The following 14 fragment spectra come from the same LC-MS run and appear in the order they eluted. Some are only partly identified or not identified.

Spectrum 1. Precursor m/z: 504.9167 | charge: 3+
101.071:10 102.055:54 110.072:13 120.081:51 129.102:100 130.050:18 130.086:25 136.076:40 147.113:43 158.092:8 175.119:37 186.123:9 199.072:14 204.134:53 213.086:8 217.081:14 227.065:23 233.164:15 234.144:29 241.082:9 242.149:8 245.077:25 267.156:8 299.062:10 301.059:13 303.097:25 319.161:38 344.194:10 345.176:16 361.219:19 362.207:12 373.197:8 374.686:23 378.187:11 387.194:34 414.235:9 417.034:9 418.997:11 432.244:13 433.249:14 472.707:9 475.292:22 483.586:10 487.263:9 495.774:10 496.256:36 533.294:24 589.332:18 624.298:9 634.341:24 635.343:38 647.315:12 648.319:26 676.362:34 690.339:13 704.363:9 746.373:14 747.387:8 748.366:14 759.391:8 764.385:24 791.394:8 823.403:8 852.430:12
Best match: [Formyl]-KKEFEM[Oxidation]SNLQSK
ID confidence: 0.35
Close rivals: K[Formyl]KEFEM[Oxidation]SNLQSK (0.35); KK[Formyl]EFEM[Oxidation]SNLQSK (0.15)
Localization is not certain.
Peak labels for the first candidate: y1 147.113 | y2 234.144 | y3 362.207 | y4 475.292 | y5 589.332 | y6 676.362 | y7 823.403 | b3 414.235 | b5 690.339 | y1-17 130.086 | y3-18 344.194 | y3-17 345.176 | a1 129.102 | precursor-64^3 483.586 | Q immonium 101.071 | E immonium 102.055 | F immonium 120.081

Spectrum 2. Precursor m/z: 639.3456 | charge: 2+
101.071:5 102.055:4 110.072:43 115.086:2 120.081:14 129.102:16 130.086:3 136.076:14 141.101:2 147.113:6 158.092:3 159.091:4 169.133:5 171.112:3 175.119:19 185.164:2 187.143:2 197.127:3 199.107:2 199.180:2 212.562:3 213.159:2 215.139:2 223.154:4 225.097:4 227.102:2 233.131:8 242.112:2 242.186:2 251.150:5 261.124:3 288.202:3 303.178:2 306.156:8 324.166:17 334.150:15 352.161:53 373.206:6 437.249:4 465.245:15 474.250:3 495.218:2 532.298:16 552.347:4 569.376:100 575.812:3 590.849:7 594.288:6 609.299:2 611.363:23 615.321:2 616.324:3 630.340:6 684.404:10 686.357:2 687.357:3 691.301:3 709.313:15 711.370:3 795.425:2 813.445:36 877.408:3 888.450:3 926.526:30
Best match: [Formyl]-VSHIEDPALIR
ID confidence: 0.80
Peak labels: y1 175.119 | y2 288.202 | y5 569.376 | y6 684.404 | y7 813.445 | y8 926.526 | y9^2 532.298 | y10^2 575.812 | b3 352.161 | b4 465.245 | b5 594.288 | b6 709.313 | b8 877.408 | y1-17 158.092 | y5-17 552.347 | y7-18 795.425 | b3-18 334.150 | b6-18 691.301 | a3 324.166 | a4 437.249 | precursor-18^2 630.340 | int(HI-28) 223.154 | int(SH) 225.097 | int(HI) 251.150 | int(HIED) 495.218 | E immonium 102.055 | H immonium 110.072

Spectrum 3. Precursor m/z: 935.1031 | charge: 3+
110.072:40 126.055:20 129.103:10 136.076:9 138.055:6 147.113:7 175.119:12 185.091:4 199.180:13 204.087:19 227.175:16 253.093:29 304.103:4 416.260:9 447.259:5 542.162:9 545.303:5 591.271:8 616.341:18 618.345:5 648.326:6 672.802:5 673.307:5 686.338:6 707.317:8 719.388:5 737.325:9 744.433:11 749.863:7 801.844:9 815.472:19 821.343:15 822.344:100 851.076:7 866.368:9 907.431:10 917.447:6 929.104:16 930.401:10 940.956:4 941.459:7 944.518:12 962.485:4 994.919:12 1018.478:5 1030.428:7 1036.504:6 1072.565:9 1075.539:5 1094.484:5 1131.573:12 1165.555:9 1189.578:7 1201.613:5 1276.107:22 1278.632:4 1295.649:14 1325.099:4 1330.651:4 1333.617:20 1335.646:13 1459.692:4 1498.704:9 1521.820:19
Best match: no confident match

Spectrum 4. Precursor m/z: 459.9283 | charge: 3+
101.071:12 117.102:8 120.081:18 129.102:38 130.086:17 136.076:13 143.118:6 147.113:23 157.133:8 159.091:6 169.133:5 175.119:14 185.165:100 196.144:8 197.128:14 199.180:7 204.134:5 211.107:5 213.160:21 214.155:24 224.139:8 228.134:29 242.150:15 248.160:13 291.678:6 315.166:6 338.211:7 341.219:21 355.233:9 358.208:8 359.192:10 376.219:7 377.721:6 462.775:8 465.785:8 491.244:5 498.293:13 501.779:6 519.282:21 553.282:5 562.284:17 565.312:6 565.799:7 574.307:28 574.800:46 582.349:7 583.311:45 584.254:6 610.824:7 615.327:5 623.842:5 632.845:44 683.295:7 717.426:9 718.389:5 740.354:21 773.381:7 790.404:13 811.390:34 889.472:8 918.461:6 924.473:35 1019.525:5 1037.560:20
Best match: no reliable match

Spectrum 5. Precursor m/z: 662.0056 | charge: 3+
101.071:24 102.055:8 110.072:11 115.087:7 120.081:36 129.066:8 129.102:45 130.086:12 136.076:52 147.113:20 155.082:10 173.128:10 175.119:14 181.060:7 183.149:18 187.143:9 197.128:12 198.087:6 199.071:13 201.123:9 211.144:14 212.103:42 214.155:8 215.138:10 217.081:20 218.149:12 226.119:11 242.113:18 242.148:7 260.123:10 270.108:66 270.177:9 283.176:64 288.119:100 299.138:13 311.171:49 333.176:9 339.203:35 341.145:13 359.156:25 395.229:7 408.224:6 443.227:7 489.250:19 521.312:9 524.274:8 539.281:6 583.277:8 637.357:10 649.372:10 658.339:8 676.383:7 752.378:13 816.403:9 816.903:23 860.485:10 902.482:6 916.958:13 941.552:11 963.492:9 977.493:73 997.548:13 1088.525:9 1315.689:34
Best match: [Formyl]-TSAAPGGVPLQPQDLEFTK
ID confidence: 0.65
Close rivals: TS[Formyl]AAPGGVPLQPQDLEFTK (0.20); T[Formyl]SAAPGGVPLQPQDLEFTK (0.05)
Localization is not certain.
Peak labels for the first candidate: y1 147.113 | y3 395.229 | y4 524.274 | y5 637.357 | y6 752.378 | y8 977.493 | y8^2 489.250 | y11 1315.689 | b2 217.081 | b3 288.119 | b4 359.156 | y1-18 129.102 | y1-17 130.086 | y9-17 1088.525 | b2-18 199.071 | b3-18 270.108 | b4-18 341.145 | a1 102.055 | a3 260.123 | int(PG) 155.082 | int(PL-28) 183.149 | int(VP) 197.128 | int(PL) 211.144 | int(PGG) 212.103 | int(LQ-28) 214.155 | int(QP) 226.119 | int(LQ) 242.148 | int(PGGV) 311.171 | int(PLQ) 339.203 | int(PGGVP) 408.224 | int(PGGVPL) 521.312 | Q immonium 101.071 | F immonium 120.081

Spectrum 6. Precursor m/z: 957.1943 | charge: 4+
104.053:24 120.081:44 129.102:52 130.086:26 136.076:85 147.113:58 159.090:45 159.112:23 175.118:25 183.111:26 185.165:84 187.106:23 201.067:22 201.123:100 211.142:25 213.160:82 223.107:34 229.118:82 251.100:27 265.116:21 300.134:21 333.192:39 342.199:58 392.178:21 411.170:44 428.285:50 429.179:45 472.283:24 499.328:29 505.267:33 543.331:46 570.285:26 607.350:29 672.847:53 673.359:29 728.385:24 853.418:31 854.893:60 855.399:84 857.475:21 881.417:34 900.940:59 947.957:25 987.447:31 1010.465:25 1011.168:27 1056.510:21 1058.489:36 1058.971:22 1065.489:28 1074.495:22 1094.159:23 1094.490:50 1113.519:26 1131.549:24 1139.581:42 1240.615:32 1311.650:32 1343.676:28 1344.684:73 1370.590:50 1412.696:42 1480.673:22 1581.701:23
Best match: EVMSVSYASTNLEWLHGC[Carbamidomethyl]PPPYH[Carbamidomethyl]TFEEPTYVK
ID confidence: 0.25
Close rivals: EVMSVSYASTNLEWLHGC[Carbamidomethyl]PPPYHTFE[Carbamidomethyl]EPTYVK (0.05); EVMSVSYASTNLEWLHGC[Carbamidomethyl]PPPYHTFEE[Carbamidomethyl]PTYVK (0.05)
Localization is not certain.
Peak labels for the first candidate: y1 147.113 | y5 607.350 | y14^2 881.417 | y17^2 1058.489 | y27^3 1094.159 | b2 229.118 | y1-18 129.102 | y1-17 130.086 | b4-18 429.179 | a2 201.123 | M immonium 104.053 | F immonium 120.081 | Y immonium 136.076 | W immonium 159.090 | y27^3 iso1 1094.490

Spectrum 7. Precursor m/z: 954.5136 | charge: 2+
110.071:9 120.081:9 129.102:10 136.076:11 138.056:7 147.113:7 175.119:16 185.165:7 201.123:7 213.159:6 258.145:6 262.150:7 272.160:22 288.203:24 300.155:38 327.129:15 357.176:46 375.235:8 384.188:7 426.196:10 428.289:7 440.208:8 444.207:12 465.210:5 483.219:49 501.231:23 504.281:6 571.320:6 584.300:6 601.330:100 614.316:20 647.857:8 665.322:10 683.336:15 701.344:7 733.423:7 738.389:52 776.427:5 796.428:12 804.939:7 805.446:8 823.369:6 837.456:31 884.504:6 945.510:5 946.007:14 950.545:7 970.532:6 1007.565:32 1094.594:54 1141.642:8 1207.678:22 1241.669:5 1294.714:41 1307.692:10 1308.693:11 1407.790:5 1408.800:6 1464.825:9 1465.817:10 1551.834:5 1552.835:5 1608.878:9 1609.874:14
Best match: [Formyl]-TGIGSGLSLSGIVHPELSR
ID confidence: 0.90
Peak labels: y1 175.119 | y2 262.150 | y3 375.235 | y4 504.281 | y5 601.330 | y6 738.389 | y7 837.456 | y8 950.545 | y9 1007.565 | y10 1094.594 | y11 1207.678 | y12 1294.714 | y12^2 647.857 | y13 1407.790 | y14 1464.825 | y15 1551.834 | y15^2 776.427 | y16 1608.878 | y16^2 804.939 | b3 300.155 | b4 357.176 | b5 444.207 | b6 501.231 | b7 614.316 | b8 701.344 | b14 1307.692 | y5-17 584.300 | b5-18 426.196 | b6-18 483.219 | b8-18 683.336 | b9-18 796.428 | a3 272.160 | precursor-18^2 945.510 | precursor-17^2 946.007 | int(IV-28) 185.165 | int(LS) 201.123 | int(IV) 213.159 | int(IGS) 258.145 | H immonium 110.071 | y16^2 iso1 805.446 | b14 iso1 1308.693 | y13 iso1 1408.800 | y14 iso1 1465.817 | y15 iso1 1552.835 | y16 iso1 1609.874

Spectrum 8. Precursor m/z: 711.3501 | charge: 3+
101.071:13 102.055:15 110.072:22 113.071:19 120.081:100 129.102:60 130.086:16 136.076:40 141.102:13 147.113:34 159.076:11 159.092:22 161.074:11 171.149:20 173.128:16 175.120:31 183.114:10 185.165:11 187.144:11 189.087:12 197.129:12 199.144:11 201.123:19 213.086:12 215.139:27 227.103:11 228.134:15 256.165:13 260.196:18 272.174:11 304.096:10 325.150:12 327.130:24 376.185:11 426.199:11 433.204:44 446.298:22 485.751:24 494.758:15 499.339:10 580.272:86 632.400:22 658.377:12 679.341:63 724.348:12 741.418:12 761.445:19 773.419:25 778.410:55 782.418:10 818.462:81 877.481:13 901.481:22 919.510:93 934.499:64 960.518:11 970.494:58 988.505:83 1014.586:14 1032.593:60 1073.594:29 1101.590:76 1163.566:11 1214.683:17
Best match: [Formyl]-GMSLNLEPDNVGVVVFGNDK
ID confidence: 0.30
Close rivals: GMS[Formyl]LNLEPDNVGVVVFGNDK (0.10)
Localization is not certain.
Peak labels for the first candidate: y1 147.113 | y3 376.185 | y4 433.204 | y5 580.272 | y6 679.341 | y7 778.410 | y8 877.481 | y9 934.499 | b3 304.096 | y1-18 129.102 | y1-17 130.086 | int(VGV) 256.165 | int(PDN) 327.130 | int(PDNV) 426.199 | E immonium 102.055 | F immonium 120.081

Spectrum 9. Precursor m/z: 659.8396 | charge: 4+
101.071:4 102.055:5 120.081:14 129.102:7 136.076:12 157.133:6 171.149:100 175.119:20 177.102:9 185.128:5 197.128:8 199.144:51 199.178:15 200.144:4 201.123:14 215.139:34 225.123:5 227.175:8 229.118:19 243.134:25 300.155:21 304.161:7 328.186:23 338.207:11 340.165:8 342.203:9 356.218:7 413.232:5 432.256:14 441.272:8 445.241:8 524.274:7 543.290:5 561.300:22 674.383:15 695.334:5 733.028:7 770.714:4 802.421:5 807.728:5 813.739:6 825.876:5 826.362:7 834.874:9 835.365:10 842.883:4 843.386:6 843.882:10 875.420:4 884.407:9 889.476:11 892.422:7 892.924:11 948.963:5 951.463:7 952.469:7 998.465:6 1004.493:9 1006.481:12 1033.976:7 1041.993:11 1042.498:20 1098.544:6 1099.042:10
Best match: unknown

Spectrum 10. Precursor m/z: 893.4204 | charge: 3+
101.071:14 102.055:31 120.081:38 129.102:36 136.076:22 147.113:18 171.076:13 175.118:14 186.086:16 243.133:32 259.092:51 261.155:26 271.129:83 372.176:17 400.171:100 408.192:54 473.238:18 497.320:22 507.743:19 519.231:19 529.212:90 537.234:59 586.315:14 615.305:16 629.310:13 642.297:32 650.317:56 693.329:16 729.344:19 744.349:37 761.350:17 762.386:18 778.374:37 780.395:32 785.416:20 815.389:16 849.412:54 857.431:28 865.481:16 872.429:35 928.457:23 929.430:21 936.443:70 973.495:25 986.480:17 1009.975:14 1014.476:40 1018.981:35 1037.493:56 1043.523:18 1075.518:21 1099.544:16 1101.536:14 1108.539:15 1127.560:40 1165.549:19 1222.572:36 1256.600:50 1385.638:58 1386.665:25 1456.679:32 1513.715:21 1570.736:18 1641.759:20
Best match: [Formyl]-ELEEISERLEEAGGATSAQIEM[Oxidation]NK
ID confidence: 0.90
Peak labels: y1 147.113 | y2 261.155 | y3 408.192 | y4 537.234 | y5 650.317 | y6 778.374 | y7 849.412 | y8 936.443 | y9 1037.493 | y10 1108.539 | y11 1165.549 | y12 1222.572 | y19^2 1018.981 | y20^2 1075.518 | b2 271.129 | b3 400.171 | b4 529.212 | b5 642.297 | b8 1014.476 | b8^2 507.743 | b9 1127.560 | b10 1256.600 | b11 1385.638 | b11^2 693.329 | b12 1456.679 | b13 1513.715 | b14 1570.736 | b15 1641.759 | y1-18 129.102 | y4-64 473.238 | y4-18 519.231 | y5-64 586.315 | y6-17 761.350 | y7-64 785.416 | y9-64 973.495 | y19-18^2 1009.975 | y20-64^2 1043.523 | a2 243.133 | a3 372.176 | a8 986.480 | int(AGG) 186.086 | int(EE) 259.092 | Q immonium 101.071 | E immonium 102.055

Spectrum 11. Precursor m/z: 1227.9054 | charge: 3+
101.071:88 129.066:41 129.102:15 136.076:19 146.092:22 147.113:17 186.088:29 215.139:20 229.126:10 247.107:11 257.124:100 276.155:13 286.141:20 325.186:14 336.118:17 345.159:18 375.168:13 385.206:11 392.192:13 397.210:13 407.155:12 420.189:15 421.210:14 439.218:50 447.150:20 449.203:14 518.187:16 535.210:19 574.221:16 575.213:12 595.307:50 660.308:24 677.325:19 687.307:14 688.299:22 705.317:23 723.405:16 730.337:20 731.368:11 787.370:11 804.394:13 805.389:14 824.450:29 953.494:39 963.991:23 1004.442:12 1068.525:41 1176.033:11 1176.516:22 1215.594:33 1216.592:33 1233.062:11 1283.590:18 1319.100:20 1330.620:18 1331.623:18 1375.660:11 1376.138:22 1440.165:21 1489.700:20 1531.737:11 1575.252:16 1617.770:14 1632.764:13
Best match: AGQYDGLVELATIC[Carbamidomethyl]ALC[Carbamidomethyl]NDSSLDFN[Deamidated]ETKGVYEK
ID confidence: 0.99
Peak labels: y1 147.113 | y2 276.155 | y3 439.218 | y5 595.307 | y6 723.405 | y7 824.450 | y8 953.494 | y9 1068.525 | y10 1215.594 | y11 1330.620 | y14 1617.770 | b2 129.066 | b3 257.124 | b4 420.189 | b5 535.210 | b7 705.317 | b8 804.394 | y1-18 129.102 | y3-18 421.210 | b5-17 518.187 | b6-18 574.221 | b6-17 575.213 | b7-18 687.307 | b7-17 688.299 | b8-17 787.370 | a2 101.071 | a3 229.126 | a4 392.192 | a7 677.325 | int(GQ) 186.088 | int(TI) 215.139 | int(DGL) 286.141 | int(YDG) 336.118 | int(IC[Carbamidomethyl]A) 345.159 | int(TIC[Carbamidomethyl]) 375.168 | int(DGLV) 385.206 | int(QYD) 407.155 | int(YDGL) 449.203 | Y immonium 136.076 | y10 iso1 1216.592 | y11 iso1 1331.623

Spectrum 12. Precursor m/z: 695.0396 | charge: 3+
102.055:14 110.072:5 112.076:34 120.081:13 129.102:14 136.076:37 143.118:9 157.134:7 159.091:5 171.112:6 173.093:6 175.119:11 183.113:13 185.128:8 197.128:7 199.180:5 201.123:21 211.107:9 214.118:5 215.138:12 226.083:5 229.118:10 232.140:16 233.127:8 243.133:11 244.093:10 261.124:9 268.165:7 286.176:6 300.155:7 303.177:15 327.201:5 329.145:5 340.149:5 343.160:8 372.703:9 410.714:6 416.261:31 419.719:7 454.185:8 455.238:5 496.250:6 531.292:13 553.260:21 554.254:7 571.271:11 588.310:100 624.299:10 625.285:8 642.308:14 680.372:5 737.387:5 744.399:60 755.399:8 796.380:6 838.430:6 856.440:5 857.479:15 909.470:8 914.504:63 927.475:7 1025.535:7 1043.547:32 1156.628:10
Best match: EVENVAITALEGLK[Formyl]GDLAGR
ID confidence: 0.90
Peak labels: y1 175.119 | y2 232.140 | y3 303.177 | y4 416.261 | y5 531.292 | y6 588.310 | y7 744.399 | y7^2 372.703 | y8 857.479 | y9 914.504 | y10 1043.547 | y11 1156.628 | b2 229.118 | b5 571.271 | b6 642.308 | b7 755.399 | b8 856.440 | b9 927.475 | y10-18 1025.535 | b2-18 211.107 | b3-18 340.149 | b5-18 553.260 | b6-18 624.299 | b6-17 625.285 | b7-18 737.387 | b8-18 838.430 | b9-18 909.470 | a1 102.055 | a2 201.123 | int(VA-28) 143.118 | int(AI-28) 157.134 | int(VA) 171.112 | int(TA) 173.093 | int(AI) 185.128 | int(IT-18) 197.128 | int(NV) 214.118 | int(IT) 215.138 | int(EN-18) 226.083 | int(LE) 243.133 | int(EN) 244.093 | int(AIT-18) 268.165 | int(AIT) 286.176 | int(LEG) 300.155 | int(GLK[Formyl]) 327.201 | int(K[Formyl]GD) 329.145 | int(VEN) 343.160

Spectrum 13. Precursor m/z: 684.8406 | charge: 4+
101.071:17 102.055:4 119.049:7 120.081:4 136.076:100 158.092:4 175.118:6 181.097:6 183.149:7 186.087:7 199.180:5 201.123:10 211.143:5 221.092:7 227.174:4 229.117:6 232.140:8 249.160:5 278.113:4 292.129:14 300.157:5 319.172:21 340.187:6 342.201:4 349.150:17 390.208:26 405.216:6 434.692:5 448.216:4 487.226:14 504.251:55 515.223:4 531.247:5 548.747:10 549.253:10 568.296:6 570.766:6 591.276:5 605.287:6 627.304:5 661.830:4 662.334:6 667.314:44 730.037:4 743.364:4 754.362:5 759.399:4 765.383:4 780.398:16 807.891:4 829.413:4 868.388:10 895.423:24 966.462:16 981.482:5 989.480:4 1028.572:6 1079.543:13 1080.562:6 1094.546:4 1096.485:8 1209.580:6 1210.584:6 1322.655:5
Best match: YGQVTPLEIDILYQLADLYNASGR + an aluminium ion in place of three protons (+23.958 Da) (site open)
ID confidence: 0.90
Peak labels: y1 175.118 | y2 232.140 | y3 319.172 | y4 390.208 | y5 504.251 | y6 667.314 | y7 780.398 | y8 895.423 | y9 966.462 | y10 1079.543 | y17^2 989.480 | y19^2 1094.546 | b2 221.092 | b3 349.150 | b4 448.216 | b7 759.399 | y1-17 158.092 | y5-17 487.226 | int(PL-28) 183.149 | int(GQ) 186.087 | int(IL-28) 199.180 | int(VT) 201.123 | int(PL) 211.143 | int(IL) 227.174 | int(DL) 229.117 | int(YN) 278.113 | int(YQ) 292.129 | int(LAD) 300.157 | int(PLE) 340.187 | Q immonium 101.071 | E immonium 102.055 | Y immonium 136.076

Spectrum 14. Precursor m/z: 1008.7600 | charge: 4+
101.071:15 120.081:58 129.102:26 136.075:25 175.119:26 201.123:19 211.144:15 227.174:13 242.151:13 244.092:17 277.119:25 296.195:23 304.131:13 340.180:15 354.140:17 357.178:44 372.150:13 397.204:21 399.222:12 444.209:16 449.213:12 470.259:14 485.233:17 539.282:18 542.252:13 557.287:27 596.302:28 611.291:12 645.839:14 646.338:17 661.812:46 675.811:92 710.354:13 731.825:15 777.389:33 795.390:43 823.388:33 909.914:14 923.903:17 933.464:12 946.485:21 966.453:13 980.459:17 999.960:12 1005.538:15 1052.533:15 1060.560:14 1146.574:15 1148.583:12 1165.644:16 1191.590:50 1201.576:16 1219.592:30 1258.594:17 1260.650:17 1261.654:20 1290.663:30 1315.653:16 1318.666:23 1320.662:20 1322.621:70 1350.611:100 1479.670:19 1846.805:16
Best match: GSGPPAGSALPIEGVILSLQDLIGYFEPPS[Formyl]EELQHEEK
ID confidence: 0.35
Peak labels: y4 542.252 | y11 1350.611 | y11^2 675.811 | y12 1479.670 | y15 1846.805 | y15^2 923.903 | y16^2 980.459 | y21^2 1258.594 | b10 795.390 | b12 1005.538 | b14 1191.590 | b15 1290.663 | y1-18 129.102 | y12-17^2 731.825 | b6-18 449.213 | b10-18 777.389 | int(LQD) 357.178 | int(PIEG) 397.204 | int(IEGV) 399.222 | int(SLQD) 444.209 | int(LQDL) 470.259 | Q immonium 101.071 | F immonium 120.081 | Y immonium 136.075

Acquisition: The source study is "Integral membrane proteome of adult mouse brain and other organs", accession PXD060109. The sample was obtained from Mus musculus. The digesting enzyme was trypsin.